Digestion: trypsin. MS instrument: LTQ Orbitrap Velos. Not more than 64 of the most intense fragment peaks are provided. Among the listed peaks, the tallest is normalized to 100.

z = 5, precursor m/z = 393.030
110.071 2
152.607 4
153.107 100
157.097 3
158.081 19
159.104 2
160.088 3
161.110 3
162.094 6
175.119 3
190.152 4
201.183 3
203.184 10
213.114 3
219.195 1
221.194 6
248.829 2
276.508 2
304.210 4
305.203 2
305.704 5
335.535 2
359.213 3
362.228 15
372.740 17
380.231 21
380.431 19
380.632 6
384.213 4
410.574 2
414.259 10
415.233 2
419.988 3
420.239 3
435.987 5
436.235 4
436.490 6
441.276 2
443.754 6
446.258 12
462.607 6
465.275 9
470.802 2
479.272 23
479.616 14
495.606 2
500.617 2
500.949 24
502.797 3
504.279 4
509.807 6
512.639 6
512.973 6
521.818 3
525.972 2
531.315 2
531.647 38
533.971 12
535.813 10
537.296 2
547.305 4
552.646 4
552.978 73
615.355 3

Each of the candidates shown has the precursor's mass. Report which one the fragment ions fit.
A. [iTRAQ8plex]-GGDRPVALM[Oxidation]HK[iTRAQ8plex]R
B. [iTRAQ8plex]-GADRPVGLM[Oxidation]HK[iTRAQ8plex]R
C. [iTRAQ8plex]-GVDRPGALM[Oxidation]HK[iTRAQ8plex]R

Answer C: [iTRAQ8plex]-GVDRPGALM[Oxidation]HK[iTRAQ8plex]R. Number of matched b and y ions: 13 for A, 12 for B and 17 for C.

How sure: 99%
Annotated peaks: 175.119 -> y1; 304.210 -> y2^2+; 372.740 -> y3^2+; 248.829 -> y3^3+; 446.258 -> y4^2+; 502.797 -> y5^2+; 335.535 -> y5^3+; 359.213 -> y6^3+; 615.355 -> y8^2+; 410.574 -> y8^3+; 462.607 -> y9^3+; 500.949 -> y10^3+; 533.971 -> y11^3+; 362.228 -> b1; 443.754 -> b6^2+; 479.272 -> b7^2+; 535.813 -> b8^2+; 414.259 -> y4-CH4SO^2+; 470.802 -> y5-CH4SO^2+; 380.231 -> precursor-CH4SO^5+; 110.071 -> immonium H; 380.431 -> precursor-CH4SO^5+ M+1; 380.632 -> precursor-CH4SO^5+ M+2